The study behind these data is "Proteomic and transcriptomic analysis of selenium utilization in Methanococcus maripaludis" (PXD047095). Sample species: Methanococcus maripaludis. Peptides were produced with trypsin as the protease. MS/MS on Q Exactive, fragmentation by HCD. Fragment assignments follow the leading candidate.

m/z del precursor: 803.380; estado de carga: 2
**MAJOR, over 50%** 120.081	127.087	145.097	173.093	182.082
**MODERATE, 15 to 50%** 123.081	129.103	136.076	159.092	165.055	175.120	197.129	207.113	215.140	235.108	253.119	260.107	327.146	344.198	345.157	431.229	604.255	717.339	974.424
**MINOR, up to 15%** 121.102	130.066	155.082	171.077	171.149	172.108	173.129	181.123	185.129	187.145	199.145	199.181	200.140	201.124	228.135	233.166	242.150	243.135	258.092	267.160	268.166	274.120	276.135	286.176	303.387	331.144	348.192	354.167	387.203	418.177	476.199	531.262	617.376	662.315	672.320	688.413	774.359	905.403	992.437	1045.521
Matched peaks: 182.082 y1 | 253.119 y2 | 354.167 y3 | 274.120 b2 | 345.157 b3 | 476.199 b4 | 604.255 b5 | 717.339 b6 | 774.359 b7 | 905.403 b8 | 992.437 b9 | 235.108 y2-H2O | 327.146 b3-H2O | 974.424 b9-H2O | 268.166 internal ITA-H2O | 286.176 internal ITA | 331.144 internal AMQ | 348.192 internal SFI | 418.177 internal SAMQ | 120.081 imm F | 136.076 imm Y | 159.092 imm W
Potential peptides:
#1 WSAMQIGMSFITAY: 99%
Formula: C74H108N16O20S2; Theoretical neutral mass: 1604.7367 Da; Cleavages seen: 11 of 13; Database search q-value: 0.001; Observed mass: 1604.745 Da; Peptide ends: one end was not made by the enzyme; Residues whose order the peaks leave open: W1-S2, F10-I11